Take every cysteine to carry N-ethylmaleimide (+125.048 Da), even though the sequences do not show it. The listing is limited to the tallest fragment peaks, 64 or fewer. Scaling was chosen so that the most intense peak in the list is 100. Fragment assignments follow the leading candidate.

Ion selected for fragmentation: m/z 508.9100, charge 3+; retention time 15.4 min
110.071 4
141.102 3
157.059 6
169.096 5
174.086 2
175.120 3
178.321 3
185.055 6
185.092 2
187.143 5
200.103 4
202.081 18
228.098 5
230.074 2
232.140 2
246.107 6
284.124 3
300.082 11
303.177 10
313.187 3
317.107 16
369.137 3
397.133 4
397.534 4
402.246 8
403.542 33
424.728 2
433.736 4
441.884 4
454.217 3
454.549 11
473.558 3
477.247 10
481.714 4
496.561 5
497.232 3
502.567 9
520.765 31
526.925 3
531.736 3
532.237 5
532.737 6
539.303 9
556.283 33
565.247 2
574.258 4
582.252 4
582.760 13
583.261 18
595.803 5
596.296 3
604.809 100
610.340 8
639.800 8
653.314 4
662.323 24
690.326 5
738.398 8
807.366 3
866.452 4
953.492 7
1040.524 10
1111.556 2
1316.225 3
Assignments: 175.120 y1; 232.140 y2; 303.177 y3; 402.246 y4; 539.303 y5; 610.340 y6; 738.398 y7; 866.452 y8; 433.736 y8++; 953.492 y9; 477.247 y9++; 1040.524 y10; 520.765 y10++; 1111.556 y11; 556.283 y11++; 604.809 y12++; 403.542 y12+++; 662.323 y13++; 441.884 y13+++; 202.081 b2; 317.107 b3; 595.803 y12-H2O++; 596.296 y12-NH3++; 653.314 y13-H2O++; 185.055 b2-NH3; 300.082 b3-NH3; 397.133 b4-NH3; 174.086 a2; 141.102 int(PA-CO); 169.096 int(PA); 200.103 int(QA); 228.098 int(ASS-H2O); 246.107 int(ASS); 284.124 int(DPA); 110.071 imm. H
Hits:
1. SNDPASSQQAHVAGR	very strong, 98%
PTMs: none
Theoretical neutral mass: 1523.7077 Da
Precursor error: +0.3 ppm
Explained intensity: 74%
Backbone bonds with an ion: 13 of 14
Measured neutral mass: 1523.708 Da

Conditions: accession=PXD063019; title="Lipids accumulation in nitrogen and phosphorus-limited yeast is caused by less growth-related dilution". The study covers Yarrowia lipolytica and Rhodotorula toruloides. Proteins were subjected to digestion with trypsin. These are HCD spectra.